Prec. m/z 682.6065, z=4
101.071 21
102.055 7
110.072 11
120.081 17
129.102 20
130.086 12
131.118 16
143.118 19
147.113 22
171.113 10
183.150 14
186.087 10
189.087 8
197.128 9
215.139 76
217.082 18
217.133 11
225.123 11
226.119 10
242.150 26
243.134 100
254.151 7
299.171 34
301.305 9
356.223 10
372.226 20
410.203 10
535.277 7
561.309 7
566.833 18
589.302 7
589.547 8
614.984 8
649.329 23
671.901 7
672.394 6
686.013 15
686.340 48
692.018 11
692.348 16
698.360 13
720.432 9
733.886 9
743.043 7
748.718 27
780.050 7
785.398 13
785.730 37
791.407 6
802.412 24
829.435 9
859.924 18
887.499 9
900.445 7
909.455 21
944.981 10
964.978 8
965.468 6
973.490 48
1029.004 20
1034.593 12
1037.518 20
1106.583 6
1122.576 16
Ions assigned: 147.113 -> y1 +K | 372.226 -> y3 +PQ | 1106.583 -> y10 | 698.360 -> y13++ +AAF | 733.886 -> y14++ +A | 802.412 -> y15++ +H | 535.277 -> y15+++ | 859.924 -> y16++ +D | 909.455 -> y17++ +V | 944.981 -> y18++ +A | 973.490 -> y19++ +G | 649.329 -> y19+++ | 1037.518 -> y20++ +Q | 692.018 -> y20+++ | 1122.576 -> y22++ +GI | 748.718 -> y22+++ | 791.407 -> y23+++ +Q | 243.134 -> b2 +LE | 356.223 -> b3 +L | 129.102 -> y1-H2O | 130.086 -> y1-NH3 | 900.445 -> y17-H2O++ | 964.978 -> y19-NH3++ | 1029.004 -> y20-NH3++ | 225.123 -> b2-H2O | 215.139 -> a2 | 143.118 -> int(GI-CO) | 171.113 -> int(GI) | 186.087 -> int(QG) | 226.119 -> int(PQ) | 242.150 -> int(LQ) | 299.171 -> int(LQG) | 101.071 -> imm. Q | 102.055 -> imm. E | 110.072 -> imm. H | 120.081 -> imm. F | 692.348 -> y20+++ isotope
Putative peptide: LELQGIQGAVDHAAAFGRIAFSCPQK
Certainty: 0.99
Also possible: -
Molecular formula: C121H191N35O35S; Calculated monoisotopic mass: 2726.3963 Da; Precursor mass error: +0.2 ppm; Explained intensity: 69%; Backbone bonds with an ion: 14 of 25; Source protein: Glyoxalase domain-containing protein 4 (Glod4, Q9CPV4); Taxon: Mus musculus; Residues the ladder does not order: L1-E2, G5-I6, A14-F16, G17-C23, P24-Q25

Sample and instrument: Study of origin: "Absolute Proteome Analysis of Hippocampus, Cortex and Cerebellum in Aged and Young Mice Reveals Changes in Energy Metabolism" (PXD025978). The sample under study is from Mus musculus. Sample details: strain: C57BL/10J; extract: SDS lysate, MED FASP LysC and trypsin digest. The protein sample was treated with trypsin for digestion. These are HCD spectra acquired on Q Exactive HF.